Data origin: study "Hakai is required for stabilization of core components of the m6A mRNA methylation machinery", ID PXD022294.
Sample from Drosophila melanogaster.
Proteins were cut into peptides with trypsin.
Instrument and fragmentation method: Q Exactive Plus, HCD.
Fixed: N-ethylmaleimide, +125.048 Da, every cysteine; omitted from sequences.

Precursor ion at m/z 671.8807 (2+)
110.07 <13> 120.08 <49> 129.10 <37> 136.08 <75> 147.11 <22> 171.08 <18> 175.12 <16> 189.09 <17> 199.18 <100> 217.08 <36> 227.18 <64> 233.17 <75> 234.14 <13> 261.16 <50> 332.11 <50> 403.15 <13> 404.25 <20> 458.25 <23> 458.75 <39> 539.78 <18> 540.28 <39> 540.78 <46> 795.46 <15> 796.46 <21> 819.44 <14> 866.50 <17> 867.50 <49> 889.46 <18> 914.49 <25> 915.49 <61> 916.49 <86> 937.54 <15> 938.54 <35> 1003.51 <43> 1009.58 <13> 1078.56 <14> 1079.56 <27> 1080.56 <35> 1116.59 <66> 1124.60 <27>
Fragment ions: [(147.11, "y1 +K"), (234.14, "y2 +S"), (404.25, "y4 +GL"), (889.46, "y8"), (1003.51, "y9 +N"), (1116.59, "y10 +L"), (227.18, "b2 +II"), (129.10, "y1-H2O"), (199.18, "a2")]
Likeliest peptide: IILNEEQVGLSK, probability 0.99
Formula: C59H103N15O20; Theoretical neutral mass: 1341.7504 Da; Error: -2.6 ppm; Taxon: Drosophila melanogaster; Stretches of unproven order: E5-V8, G9-L10